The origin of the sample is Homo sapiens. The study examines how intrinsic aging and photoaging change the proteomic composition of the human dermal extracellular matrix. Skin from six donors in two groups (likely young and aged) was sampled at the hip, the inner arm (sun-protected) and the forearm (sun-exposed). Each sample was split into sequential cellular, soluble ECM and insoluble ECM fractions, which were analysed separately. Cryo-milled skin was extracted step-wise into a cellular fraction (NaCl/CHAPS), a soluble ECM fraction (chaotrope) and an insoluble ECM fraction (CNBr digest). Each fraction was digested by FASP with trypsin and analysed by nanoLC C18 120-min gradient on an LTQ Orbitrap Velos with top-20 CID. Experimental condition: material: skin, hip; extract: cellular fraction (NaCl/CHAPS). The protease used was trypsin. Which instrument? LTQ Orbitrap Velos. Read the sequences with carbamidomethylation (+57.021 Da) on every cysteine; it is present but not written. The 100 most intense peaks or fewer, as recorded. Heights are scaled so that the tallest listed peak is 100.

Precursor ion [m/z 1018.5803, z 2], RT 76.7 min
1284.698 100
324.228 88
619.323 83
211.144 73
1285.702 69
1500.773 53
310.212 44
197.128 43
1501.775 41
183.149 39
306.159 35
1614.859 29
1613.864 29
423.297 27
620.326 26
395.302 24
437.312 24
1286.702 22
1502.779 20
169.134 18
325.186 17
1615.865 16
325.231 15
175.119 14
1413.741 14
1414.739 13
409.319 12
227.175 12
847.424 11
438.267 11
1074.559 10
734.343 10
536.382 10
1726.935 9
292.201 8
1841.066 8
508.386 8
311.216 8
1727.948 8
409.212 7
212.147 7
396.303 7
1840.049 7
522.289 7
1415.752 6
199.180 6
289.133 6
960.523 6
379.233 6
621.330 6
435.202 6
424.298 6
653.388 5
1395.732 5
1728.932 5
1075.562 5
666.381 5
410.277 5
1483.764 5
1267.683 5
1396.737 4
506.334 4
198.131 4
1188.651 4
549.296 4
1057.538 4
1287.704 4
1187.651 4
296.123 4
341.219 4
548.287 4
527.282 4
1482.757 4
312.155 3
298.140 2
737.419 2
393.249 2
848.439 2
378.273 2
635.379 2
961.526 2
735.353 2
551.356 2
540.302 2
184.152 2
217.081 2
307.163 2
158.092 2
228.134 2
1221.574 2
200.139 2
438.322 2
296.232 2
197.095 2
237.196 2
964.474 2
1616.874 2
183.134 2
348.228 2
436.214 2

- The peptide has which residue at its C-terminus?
  It is arginine (R).

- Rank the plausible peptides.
  VPLLLSEPINIIDALEMR 0.99

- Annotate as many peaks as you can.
  158.092 y1-NH3; 169.134 a2; 175.119 y1; 183.149 int. PL-CO; 184.152 int. PL-CO+i; 197.128 b2; 198.131 b2+i; 199.180 int. LL-CO; 200.139 int. IN-CO; 211.144 int. PL; 212.147 int. PL+i; 217.081 int. SE; 227.175 int. LL; 228.134 int. IN; 289.133 y2-NH3; 292.201 b3-H2O; 306.159 y2; 307.163 y2+i; 310.212 b3; 311.216 b3+i; 324.228 int. PLL; 325.186 int. PIN; 325.231 int. PLL+i; 341.219 int. INI; 395.302 a4; 396.303 a4+i; 423.297 b4; 424.298 b4+i; 435.202 y3; 437.312 int. PLLL; 508.386 a5; 536.382 b5; 548.287 y4; 551.356 int. PINII; 619.323 y5; 620.326 y5+i; 621.330 y5+2i; 653.388 int. PLLLSE; 666.381 int. PINIID; 734.343 y6; 960.523 y8; 961.526 y8+i; 1057.538 y9-NH3; 1074.559 y9; 1075.562 y9+i; 1187.651 y10; 1188.651 y10+i; 1267.683 y11-NH3; 1284.698 y11; 1285.702 y11+i; 1286.702 y11+2i; 1287.704 y11+3i; 1395.732 y12-H2O; 1396.737 y12-H2O+i; 1413.741 y12; 1414.739 y12+i; 1415.752 y12+2i; 1482.757 y13-H2O; 1483.764 y13-H2O+i; 1500.773 y13; 1501.775 y13+i; 1502.779 y13+2i; 1613.864 y14; 1614.859 y14+i; 1615.865 y14+2i; 1616.874 y14+3i; 1726.935 y15; 1727.948 y15+i